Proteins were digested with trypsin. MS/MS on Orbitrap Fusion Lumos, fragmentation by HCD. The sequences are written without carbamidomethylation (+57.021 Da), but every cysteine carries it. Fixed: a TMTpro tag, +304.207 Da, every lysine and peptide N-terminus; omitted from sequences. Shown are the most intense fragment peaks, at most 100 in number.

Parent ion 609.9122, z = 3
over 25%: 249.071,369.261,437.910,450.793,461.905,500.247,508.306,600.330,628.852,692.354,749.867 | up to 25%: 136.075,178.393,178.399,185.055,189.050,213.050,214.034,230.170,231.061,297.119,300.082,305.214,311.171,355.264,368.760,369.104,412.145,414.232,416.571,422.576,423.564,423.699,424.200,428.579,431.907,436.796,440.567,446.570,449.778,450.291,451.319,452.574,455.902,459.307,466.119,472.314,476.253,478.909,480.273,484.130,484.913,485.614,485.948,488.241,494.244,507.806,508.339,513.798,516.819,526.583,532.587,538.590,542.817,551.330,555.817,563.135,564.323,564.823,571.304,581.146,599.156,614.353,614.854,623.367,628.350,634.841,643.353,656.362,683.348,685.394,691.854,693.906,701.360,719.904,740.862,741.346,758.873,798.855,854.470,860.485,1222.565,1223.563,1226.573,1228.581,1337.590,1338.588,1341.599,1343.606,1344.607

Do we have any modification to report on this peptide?
Yes, it carries phosphorylation on S4 and phosphorylation on S6.

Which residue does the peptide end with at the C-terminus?
Residue: aspartate (D).

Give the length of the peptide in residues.
9 amino acid residues.

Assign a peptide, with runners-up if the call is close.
{"KYDS[Phospho]DS[Phospho]DDD": 0.99}

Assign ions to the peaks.
508.306	b3++
450.793	b2++
369.261	b1++
249.071	y2+
600.330	b5-H3PO4++
231.061	y2-H2O+
542.817	b4-H3PO4++
741.346	b7-H3PO4++
798.855	b8-H3PO4++
305.214	whole tag
136.075	Imm-Y

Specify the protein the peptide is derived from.
Thioredoxin domain-containing protein 9 (TXNDC9, O14530), residues 218 to 226.

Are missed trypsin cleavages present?
1, C-terminal to K1.

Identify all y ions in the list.
y2.